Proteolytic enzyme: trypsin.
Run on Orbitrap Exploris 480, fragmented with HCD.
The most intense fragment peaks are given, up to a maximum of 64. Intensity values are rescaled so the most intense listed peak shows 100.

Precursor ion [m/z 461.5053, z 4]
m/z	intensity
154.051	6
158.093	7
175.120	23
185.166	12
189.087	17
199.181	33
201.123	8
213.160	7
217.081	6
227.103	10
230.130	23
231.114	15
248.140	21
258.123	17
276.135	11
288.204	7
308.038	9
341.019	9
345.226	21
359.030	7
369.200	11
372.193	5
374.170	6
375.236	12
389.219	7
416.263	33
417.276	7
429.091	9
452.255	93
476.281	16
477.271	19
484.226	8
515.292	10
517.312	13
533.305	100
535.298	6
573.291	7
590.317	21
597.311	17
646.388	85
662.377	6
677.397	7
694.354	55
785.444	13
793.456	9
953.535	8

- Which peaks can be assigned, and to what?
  [(175.120, "y1 +R"), (345.226, "y3 +AV"), (416.263, "y4 +A"), (517.312, "y5 +T"), (213.160, "b2 +LV"), (535.298, "b5 +AHN"), (785.444, "b7 +LH"), (953.535, "b9 +PA"), (477.271, "b9++"), (590.317, "b11++ +PE"), (158.093, "y1-NH3"), (185.166, "a2"), (374.170, "internal PEF")]

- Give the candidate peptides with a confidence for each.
  LVAHNLHPAPEFTAAVR
How sure: near certain

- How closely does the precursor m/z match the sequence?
  Calculation gives m/z 461.5048, hence an error of +1.1 ppm.